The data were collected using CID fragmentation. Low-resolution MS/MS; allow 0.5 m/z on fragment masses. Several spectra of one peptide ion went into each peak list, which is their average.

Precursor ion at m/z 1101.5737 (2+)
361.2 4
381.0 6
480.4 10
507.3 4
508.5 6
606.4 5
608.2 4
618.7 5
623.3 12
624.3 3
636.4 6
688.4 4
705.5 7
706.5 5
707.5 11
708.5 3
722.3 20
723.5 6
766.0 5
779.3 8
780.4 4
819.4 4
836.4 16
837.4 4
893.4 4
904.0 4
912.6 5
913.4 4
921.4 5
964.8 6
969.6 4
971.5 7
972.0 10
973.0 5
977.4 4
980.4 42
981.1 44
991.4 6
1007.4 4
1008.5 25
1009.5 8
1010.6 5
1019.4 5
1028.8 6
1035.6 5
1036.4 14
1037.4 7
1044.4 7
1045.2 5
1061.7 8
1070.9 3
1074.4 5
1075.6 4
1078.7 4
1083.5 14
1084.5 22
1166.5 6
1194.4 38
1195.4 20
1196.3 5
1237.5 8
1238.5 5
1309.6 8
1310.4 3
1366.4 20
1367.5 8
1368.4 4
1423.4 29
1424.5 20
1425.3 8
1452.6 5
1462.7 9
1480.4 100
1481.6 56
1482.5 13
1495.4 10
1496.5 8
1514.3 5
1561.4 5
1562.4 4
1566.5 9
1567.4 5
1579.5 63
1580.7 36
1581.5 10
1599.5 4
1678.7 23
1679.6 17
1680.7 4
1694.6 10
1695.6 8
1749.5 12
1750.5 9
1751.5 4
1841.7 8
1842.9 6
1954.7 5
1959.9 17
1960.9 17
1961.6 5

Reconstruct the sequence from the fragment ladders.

The precursor has m/z 1101.5737 and charge 2+, which gives a neutral mass of 2201.133 Da.

y fragments, read from the C-terminus, starting with one water and one proton (19.018):
y? 361.2: +342.2 = maybe R + W; order not shown
y? 636.4: +275.2 = maybe F + K/Q, or K/Q + M(+15.99); order not shown
y? 707.5: +71.1 = A
y? 1036.4: +328.9 = residues left unassigned
y? 1194.4: +158.0 = maybe A + S, or G + T; order not shown
y? 1309.6: +115.2 = D
y? 1423.4: +113.8 = possibly N, or G + G
y? 1480.4: +57.0 = G
y? 1579.5: +99.1 = V
y? 1678.7: +99.2 = V
y? 1749.5: +70.8 = A
y? 1959.9: +210.4 = maybe L/I + P; order not shown
MH+ exceeds the last y ion by 242.2, corresponding to maybe E + L/I, or K/Q + N; order not shown

b series, read from the N-terminus, beginning at a proton (1.007):
b? 623.3: +622.3 = residues left unassigned
b? 722.3: +99.0 = V
b? 779.3: +57.0 = G
b? 893.4: +114.1 = possibly N, or G + G
b? 1008.5: +115.1 = D
b? 1166.5: +158.0 = maybe A + S, or G + T; order not shown
b? 1237.5: +71.0 = A
b? 1495.4: +257.9 = possibly E + E
b? 1566.5: +71.1 = A
b? 1694.6: +128.1 = K/Q
b? 1841.7: +147.1 = F
b? 1954.7: +113.0 = L/I
Remainder from the last b ion to MH+ minus water: 229.4 = maybe D + N, or K/Q + T; order not shown

These steps get as far as [242.2][210.4]AVVG[114.1]D[158.0]A[257.9]A(K/Q)FL[229.4], leaving the gaps open. L = Leu or Ile.

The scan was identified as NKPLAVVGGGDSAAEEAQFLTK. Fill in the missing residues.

Gap 242.2 -> NK (242.138)
Gap 210.4 -> PL (210.137)
Gap 114.1 -> GG (114.043)
Gap 158.0 -> SA (158.069)
Gap 257.9 -> EE (258.085)
Gap 229.4 -> TK (229.143)
Peptide mass: 2201.133 Da (calculated).

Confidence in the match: 99%
Annotated peaks: {"1480.4": "y15", "1579.5": "y16", "1481.6": "y15 iso1", "980.4": "y20²⁺", "1194.4": "y11", "1580.7": "y16 iso1", "1423.4": "y14", "1008.5": "b11", "1678.7": "y17", "722.3": "b7", "1366.4": "y13 or b15", "1195.4": "y11 iso1", "1424.5": "y14 iso1", "1960.9": "y20 iso1", "1679.6": "y17 iso1", "1959.9": "y20", "836.4": "b9 or y7", "1036.4": "y9", "1749.5": "y18", "623.3": "b6", "707.5": "y6", "1694.6": "b18", "1495.4": "b16", "1566.5": "b17", "1750.5": "y18 iso1", "1496.5": "b16 iso1", "1009.5": "b11 iso1", "1841.7": "b19", "779.3": "b8", "1309.6": "y12", "1695.6": "b18 iso1", "1237.5": "b14", "1037.4": "y9 iso1", "1044.4": "y21²⁺", "991.4": "b11-NH3", "1166.5": "b13", "636.4": "y5", "606.4": "b6-NH3", "1954.7": "b20", "1238.5": "b14 iso1", "1019.4": "y9-NH3", "1567.4": "b17 iso1", "361.2": "y3", "780.4": "b8 iso1", "507.3": "b5-NH3", "893.4": "b10", "624.3": "b6 iso1", "708.5": "y6 iso1", "1310.4": "y12 iso1"}